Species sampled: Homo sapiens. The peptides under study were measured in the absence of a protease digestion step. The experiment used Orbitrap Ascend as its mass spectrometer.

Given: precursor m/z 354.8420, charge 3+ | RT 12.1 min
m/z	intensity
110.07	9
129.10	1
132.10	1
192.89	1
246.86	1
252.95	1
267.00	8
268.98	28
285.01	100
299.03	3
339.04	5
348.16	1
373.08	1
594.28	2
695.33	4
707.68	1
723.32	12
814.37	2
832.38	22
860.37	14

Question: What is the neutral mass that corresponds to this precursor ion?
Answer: Neutral mass = 3 × (m/z − 1.00728) = 1061.504 Da.

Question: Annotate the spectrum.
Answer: 110.07 (immonium H), 132.10 (y1), 594.28 (b5), 695.33 (a6), 723.32 (b6), 832.38 (a7), 860.37 (b7)

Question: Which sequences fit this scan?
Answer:
#1 HRDGQEHAL (0.99)

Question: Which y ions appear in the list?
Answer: y1.

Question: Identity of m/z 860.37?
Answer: Assignment for m/z 860.37: b7, i.e. the first 7 residues (HRDGQEH), charge 1+.

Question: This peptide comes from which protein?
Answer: Disintegrin and metalloproteinase domain-containing protein 28 (ADAM28, Q9UKQ2), residues 147 to 155.